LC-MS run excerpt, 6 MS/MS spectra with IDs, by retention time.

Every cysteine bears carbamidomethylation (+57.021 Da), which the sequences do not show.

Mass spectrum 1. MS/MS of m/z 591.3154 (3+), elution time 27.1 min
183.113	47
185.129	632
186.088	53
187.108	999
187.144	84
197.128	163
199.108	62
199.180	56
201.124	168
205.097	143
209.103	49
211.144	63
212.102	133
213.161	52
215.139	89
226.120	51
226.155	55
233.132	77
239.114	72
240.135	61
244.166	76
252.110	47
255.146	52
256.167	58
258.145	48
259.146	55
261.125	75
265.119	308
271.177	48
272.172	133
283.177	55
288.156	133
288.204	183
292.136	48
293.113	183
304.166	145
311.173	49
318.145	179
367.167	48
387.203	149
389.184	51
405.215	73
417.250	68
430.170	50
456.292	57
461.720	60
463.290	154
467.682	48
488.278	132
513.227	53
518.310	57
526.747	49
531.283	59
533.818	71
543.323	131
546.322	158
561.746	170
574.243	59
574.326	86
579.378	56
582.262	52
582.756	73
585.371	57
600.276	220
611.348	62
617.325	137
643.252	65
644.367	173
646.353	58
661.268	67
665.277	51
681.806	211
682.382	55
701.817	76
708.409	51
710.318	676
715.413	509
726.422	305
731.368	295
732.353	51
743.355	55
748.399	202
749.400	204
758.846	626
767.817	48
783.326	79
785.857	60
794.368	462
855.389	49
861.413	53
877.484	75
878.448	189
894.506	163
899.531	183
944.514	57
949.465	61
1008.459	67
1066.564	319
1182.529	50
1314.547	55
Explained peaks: y2 +ER = 304.166 | y3 +L = 417.250 | y4 +A = 488.278 | y5 +E = 617.325 | y6 +N = 731.368 | y7 +F = 878.448 | y8 +A = 949.465 | b3 +KGP = 283.177 | b8 = 726.422 | b10 +PA = 894.506 | y7-NH3 = 861.413 | b4-NH3++ = 183.113 | b8-H2O = 708.409 | b10-NH3 = 877.484
Likeliest peptide: KGPVTVSGPAFNEALER
Confidence: 90%
Not ruled out: none in contention
Modifications: none
Error: -1.2 ppm
Intensity explained: 14%

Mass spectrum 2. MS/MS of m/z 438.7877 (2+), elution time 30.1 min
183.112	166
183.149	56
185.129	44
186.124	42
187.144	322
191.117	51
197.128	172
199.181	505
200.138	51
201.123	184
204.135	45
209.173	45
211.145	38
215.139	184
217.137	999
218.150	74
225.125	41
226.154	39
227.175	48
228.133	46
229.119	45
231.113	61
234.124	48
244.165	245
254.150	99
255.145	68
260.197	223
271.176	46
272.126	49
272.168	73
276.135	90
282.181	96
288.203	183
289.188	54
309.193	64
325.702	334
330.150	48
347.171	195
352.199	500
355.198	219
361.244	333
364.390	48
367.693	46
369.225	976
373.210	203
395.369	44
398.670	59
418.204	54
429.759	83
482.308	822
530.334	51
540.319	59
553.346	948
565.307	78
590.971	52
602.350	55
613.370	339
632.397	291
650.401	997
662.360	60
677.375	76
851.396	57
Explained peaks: y2 +PR = 272.168 | y3 +P = 369.225 | y4 +L = 482.308 | y5 +A = 553.346 | y6 +P = 650.401 | y6++ = 325.702 | b2 +IL = 227.175 | y2-NH3 = 255.145 | y3-NH3 = 352.199 | a2 = 199.181 | LP-CO internal = 183.149 | AL internal = 185.129 | LP internal = 211.145 | LPA internal = 282.181
Likeliest peptide: ILPALPPR
Confidence: 99%
Not ruled out: none in contention
Modifications: none
Error: +1.8 ppm
Intensity explained: 47%

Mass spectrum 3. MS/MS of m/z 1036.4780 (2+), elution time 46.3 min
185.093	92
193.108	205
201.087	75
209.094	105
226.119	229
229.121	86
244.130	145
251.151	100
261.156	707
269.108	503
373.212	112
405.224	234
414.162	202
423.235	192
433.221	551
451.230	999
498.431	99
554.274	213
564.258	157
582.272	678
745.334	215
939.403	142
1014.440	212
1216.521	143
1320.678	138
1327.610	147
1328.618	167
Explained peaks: y2 +NK = 261.156 | y12 = 1327.610 | b2 +EA = 201.087 | b4 +IH = 451.230 | b5 +M = 582.272 | b6 +Y = 745.334 | b9 +GPD = 1014.440 | y2-NH3 = 244.130 | b4-H2O = 433.221 | b5-H2O = 564.258 | a4 = 423.235 | a5 = 554.274 | IH internal = 251.151 | HM internal = 269.108 | y12 13C = 1328.618
Likeliest peptide: EAIHMYGPDYGFDTTINK
Confidence: 90%
Not ruled out: none in contention
Modifications: none
Error: +2.8 ppm
Intensity explained: 74%

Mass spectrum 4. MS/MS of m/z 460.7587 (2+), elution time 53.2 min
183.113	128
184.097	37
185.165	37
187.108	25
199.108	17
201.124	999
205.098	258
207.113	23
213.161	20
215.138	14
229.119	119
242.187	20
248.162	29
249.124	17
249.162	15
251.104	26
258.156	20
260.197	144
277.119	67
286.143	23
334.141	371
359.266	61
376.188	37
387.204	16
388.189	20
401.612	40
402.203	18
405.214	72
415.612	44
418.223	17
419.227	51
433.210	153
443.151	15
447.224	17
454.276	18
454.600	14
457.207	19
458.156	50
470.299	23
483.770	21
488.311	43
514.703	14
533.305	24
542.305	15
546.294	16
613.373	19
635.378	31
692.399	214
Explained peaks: y2 +IK = 260.197 | y3 +V = 359.266 | y4 +E = 488.311 | y5 +F = 635.378 | y6 +G = 692.399 | b2 +DL = 229.119 | b3 +G = 286.143 | b4 +F = 433.210 | y2-H2O = 242.187 | y4-H2O = 470.299 | a2 = 201.124 | a4 = 405.214 | VI-CO internal = 185.165 | GF internal = 205.098 | VI internal = 213.161 | FE-CO internal = 249.124 | FE internal = 277.119 | GFE internal = 334.141 | FEV internal = 376.188 | LGFE internal = 447.224
Likeliest peptide: DLGFEVIK
Confidence: 99%
Not ruled out: none in contention
Modifications: none
Error: +1.5 ppm
Intensity explained: 78%

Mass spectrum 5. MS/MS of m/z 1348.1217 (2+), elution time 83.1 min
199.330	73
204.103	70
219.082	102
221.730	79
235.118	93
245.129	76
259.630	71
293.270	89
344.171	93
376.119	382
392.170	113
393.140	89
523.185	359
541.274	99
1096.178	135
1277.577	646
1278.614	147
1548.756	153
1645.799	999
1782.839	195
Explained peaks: y3 +GCR = 392.170 | y12 = 1277.577 | y15 +TGL = 1548.756 | y16 +P = 1645.799 | y17 +H = 1782.839 | b3 +DME = 376.119 | b4 +F = 523.185 | a2 = 219.082 | HP internal = 235.118
Likeliest peptide: DMEFVQYHPTGLPGSGILMTEGCR
Confidence: 90%
Not ruled out: none in contention
Modifications: only the fixed ones
Error: +1.8 ppm
Intensity explained: 75%

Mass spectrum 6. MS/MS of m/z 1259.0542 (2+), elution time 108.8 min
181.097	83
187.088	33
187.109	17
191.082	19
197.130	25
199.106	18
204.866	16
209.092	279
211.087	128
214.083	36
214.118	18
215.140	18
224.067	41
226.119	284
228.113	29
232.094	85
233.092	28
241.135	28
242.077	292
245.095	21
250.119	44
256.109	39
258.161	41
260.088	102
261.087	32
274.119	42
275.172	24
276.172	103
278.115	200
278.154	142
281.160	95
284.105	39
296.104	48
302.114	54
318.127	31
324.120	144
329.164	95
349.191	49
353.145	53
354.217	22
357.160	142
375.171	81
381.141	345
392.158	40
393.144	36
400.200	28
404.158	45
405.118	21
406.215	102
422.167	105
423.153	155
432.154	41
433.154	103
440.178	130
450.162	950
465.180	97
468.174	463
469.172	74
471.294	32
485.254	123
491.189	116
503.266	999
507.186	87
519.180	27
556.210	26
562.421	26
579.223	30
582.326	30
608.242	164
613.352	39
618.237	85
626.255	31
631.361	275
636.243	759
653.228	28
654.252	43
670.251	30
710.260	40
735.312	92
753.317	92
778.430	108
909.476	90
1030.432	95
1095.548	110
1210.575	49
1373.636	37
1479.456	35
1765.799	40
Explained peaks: y2 +MK = 278.154 | y3 +A = 349.191 | y4 +G = 406.215 | y5 +P = 503.266 | y6 +K = 631.361 | y7 +F = 778.430 | y8 +M = 909.476 | y9 +W = 1095.548 | y10 +D = 1210.575 | y11 +Y = 1373.636 | b2 +(-17.03)-QP = 209.092 | b3 +D = 324.120 | b4 +G = 381.141 | b5 +S = 468.174 | b6 +W = 654.252 | b7 +V = 753.317 | b9 +NY = 1030.432 | b2-H2O = 191.082 | b5-H2O = 450.162 | b6-H2O = 636.243 | b7-H2O = 735.312 | a2 = 181.097 | a4 = 353.145 | a5 = 440.178 | a6 = 626.255 | VN internal = 214.118 | PGA internal = 226.119 | DGS-H2O internal = 242.077 | NY-CO internal = 250.119 | SW-H2O internal = 256.109 | DGS internal = 260.088 | SW internal = 274.119 | FK internal = 276.172 | NY internal = 278.115 | DW internal = 302.114 | WM internal = 318.127 | KPGA internal = 354.217 | PGAM internal = 357.160 | NYN internal = 392.158 | NYD internal = 393.144 | WVN internal = 400.200 | DWM internal = 433.154 | YDW internal = 465.180 | NYDW internal = 579.223
Likeliest peptide: (-17.03)-QPDGSWVNYNYDWMFKPGAMK
Confidence: 99%
Not ruled out: none in contention
Modifications: cyclisation to pyroglutamate on the N-terminus
Error: +0.4 ppm
Intensity explained: 76%

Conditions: Cleavage enzyme: trypsin. Instrument: Q Exactive, HCD.